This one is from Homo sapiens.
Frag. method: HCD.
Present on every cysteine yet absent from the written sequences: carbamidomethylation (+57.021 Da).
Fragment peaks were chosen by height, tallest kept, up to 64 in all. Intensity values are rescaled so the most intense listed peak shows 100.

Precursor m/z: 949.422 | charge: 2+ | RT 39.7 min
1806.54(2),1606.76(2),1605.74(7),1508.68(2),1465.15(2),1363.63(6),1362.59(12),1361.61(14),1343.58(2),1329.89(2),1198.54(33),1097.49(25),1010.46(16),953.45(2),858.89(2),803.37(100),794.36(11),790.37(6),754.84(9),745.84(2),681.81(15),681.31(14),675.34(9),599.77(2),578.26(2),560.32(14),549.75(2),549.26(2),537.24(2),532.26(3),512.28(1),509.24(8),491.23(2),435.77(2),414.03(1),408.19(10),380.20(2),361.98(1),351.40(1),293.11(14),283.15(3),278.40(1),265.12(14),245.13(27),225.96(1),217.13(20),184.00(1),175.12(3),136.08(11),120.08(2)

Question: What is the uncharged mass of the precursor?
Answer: The calculation (m/z − 1.00728) × 2 returns 1896.829 Da.

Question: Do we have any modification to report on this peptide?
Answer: No modifications to list.

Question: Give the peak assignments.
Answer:
- 175.12: y1 +R
- 560.32: y4 +KQE
- 675.34: y5 +D
- 790.37: y6 +D
- 1010.46: y8 +GY
- 1097.49: y9 +S
- 549.26: y9²⁺
- 1198.54: y10 +T
- 599.77: y10²⁺
- 1361.61: y11 +Y
- 681.31: y11²⁺
- 1508.68: y12 +F
- 754.84: y12²⁺
- 1605.74: y13 +P
- 803.37: y13²⁺
- 293.11: b2 +YE
- 537.24: b4 +PF
- 745.84: y12-H2O²⁺
- 794.36: y13-H2O²⁺
- 265.12: a2
- 509.24: a4
- 217.13: int PF-CO
- 245.13: int PF
- 408.19: int PFY
- 120.08: F immonium
- 136.08: Y immonium
- 681.81: y11²⁺ 13C

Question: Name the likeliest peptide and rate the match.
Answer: YEPFYTSGYDDKQER, 0.99

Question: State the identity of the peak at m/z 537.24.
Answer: Peak m/z 537.24 -> b4: the first 4 residues (YEPF), charge 1+.

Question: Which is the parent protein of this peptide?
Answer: Actin-binding LIM protein 1 (ABLIM1, O14639), residues 406 to 420.

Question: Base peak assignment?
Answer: m/z 803.37 is labelled y13²⁺, which refers to the last 13 residues (PFYTSGYDDKQER), charge 2+.